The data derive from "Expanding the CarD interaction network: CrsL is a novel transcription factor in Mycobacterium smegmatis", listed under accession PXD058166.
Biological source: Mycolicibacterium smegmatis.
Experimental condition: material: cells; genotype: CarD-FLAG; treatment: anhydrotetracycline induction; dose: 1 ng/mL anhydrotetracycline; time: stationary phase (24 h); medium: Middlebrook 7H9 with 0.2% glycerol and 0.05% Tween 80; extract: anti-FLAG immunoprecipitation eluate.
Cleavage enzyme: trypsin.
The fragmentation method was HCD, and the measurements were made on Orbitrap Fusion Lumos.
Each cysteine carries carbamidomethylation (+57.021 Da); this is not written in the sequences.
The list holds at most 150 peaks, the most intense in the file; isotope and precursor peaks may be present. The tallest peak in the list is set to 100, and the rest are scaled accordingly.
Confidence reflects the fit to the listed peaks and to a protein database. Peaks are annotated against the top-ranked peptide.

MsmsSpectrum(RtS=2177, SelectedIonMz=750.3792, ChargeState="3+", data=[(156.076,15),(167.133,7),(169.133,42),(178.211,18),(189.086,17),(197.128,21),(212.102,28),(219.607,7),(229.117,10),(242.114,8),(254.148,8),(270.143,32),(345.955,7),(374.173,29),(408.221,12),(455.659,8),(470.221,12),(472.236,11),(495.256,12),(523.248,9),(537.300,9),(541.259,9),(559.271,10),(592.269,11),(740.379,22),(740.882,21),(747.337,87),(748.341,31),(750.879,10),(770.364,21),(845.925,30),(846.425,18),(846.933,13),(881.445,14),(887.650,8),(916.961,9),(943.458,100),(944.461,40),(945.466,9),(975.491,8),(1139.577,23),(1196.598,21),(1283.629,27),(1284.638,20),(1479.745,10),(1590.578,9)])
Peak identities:
  156.08 y(1)
  169.13 internal PV-CO
  189.09 b(2)
  197.13 internal PV
  212.10 internal PN
  229.12 internal VE
  242.11 internal SGP
  254.15 internal GPV
  270.14 b(3)-H2O
  374.17 y(6)++
  408.22 internal PNPV
  470.22 b(5)-H2O
  472.24 y(8)++
  495.26 internal PNPVS
  537.30 internal PVSGPV
  541.26 b(6)-H2O
  559.27 b(6)
  592.27 internal PVEEH
  740.38 y(14)++
  740.88 y(14)++ iso1
  747.34 y(6)
  748.34 y(6) iso1
  770.36 b(8)
  845.93 y(16)++
  846.43 y(16)++ iso1
  846.93 y(16)++ iso2
  881.45 y(17)++
  916.96 y(18)++
  943.46 y(8)
  944.46 y(8) iso1
  945.47 y(8) iso2
  1139.58 y(10)
  1196.60 y(11)
  1283.63 y(12)
  1284.64 y(12) iso1
  1479.75 y(14)
Suggested sequence: STVEAAPNPVSGPVPVPVEEHH
Confidence: 0.99
Modified residues: none
Intensity explained: 90%
Source protein: Histone-like protein Hns (MSMEG_6438, A0R663)
Residues: 111-132
Order not fixed by the main ion series: S1-T2, V3-E4, P7-N8, P9-V10, P13-V14, P15-V16, P17-H21